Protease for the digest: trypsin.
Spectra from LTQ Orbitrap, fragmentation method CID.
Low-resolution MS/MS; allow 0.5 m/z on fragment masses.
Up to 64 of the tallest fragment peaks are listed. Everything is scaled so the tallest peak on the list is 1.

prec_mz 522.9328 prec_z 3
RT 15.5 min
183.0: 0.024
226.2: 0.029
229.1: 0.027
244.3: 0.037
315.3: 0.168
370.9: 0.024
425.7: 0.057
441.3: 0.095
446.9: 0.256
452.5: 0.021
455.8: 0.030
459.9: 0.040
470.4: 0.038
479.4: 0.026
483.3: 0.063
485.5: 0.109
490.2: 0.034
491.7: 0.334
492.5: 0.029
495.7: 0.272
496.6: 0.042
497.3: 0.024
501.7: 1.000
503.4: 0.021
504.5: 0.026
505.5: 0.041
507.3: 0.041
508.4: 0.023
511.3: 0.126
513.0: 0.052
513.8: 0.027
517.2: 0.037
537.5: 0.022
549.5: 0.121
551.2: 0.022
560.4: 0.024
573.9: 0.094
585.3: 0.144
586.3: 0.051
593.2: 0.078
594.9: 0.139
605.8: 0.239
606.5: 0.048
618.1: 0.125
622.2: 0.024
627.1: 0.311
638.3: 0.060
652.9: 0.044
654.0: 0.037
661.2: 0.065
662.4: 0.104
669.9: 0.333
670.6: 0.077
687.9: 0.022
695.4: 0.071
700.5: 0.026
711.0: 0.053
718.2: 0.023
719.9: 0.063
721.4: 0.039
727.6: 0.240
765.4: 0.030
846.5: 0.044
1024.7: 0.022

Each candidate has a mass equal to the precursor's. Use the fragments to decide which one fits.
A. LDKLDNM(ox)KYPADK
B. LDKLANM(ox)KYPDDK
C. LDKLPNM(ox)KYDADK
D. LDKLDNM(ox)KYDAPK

LDKLDNM(ox)KYDAPK, candidate D. Ion matches (b and y): 14 for A, 10 for B, 10 for C and 16 for D.

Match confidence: 99%
Identified fragments: 244.3 is y_2 +PK, 315.3 is y_3 +A, 593.2 is y_5 +YD, 721.4 is y_6 +K, 491.7 is y_8²⁺ +NM(ox), 549.5 is y_9²⁺ +D, 605.8 is y_10²⁺ +L, 669.9 is y_11²⁺ +K, 446.9 is y_11³⁺, 727.6 is y_12²⁺ +D, 485.5 is y_12³⁺, 229.1 is b_2 +LD, 470.4 is b_4 +KL, 585.3 is b_5 +D, 846.5 is b_7 +NM(ox), 627.1 is b_10²⁺ +KYD, 662.4 is b_11²⁺ +A, 711.0 is b_12²⁺ +P, 226.2 is y_2-H2O, 618.1 is b_10-H2O²⁺, 586.3 is b_5 isotope